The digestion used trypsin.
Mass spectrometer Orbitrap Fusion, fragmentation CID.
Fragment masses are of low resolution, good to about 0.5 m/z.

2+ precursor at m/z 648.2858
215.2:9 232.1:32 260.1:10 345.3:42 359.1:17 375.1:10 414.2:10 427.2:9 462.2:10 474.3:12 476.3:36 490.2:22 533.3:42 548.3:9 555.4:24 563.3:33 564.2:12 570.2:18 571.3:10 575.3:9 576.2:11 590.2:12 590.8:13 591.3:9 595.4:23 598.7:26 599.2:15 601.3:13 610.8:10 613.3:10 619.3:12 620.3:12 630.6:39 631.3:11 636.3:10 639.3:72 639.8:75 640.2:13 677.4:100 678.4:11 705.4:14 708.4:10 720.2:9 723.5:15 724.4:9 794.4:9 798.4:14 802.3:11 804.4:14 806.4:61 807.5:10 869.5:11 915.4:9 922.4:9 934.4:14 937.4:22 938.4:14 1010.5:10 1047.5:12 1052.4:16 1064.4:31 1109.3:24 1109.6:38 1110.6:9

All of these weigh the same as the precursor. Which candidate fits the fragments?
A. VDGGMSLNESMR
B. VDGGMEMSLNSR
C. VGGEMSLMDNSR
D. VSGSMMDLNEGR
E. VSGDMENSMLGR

The answer is E. Matched b and y ions per candidate: 4 for A, 5 for B, 3 for C, 8 for D and 15 for E.

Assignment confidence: 99%
Annotated peaks: {"232.1": "y2", "345.3": "y3", "359.1": "b4", "462.2": "a5", "476.3": "y4", "490.2": "b5", "555.4": "y10++", "563.3": "y5", "564.2": "y5 M+1", "601.3": "b6-H2O", "619.3": "b6", "639.3": "precursor-H2O++", "677.4": "y6", "678.4": "y6 M+1", "802.3": "b8-H2O", "806.4": "y7", "807.5": "y7 M+1", "934.4": "b9-NH3", "937.4": "y8", "938.4": "y8 M+1", "1047.5": "b10-NH3", "1052.4": "y9", "1064.4": "b10", "1109.6": "y10", "1110.6": "y10 M+1"}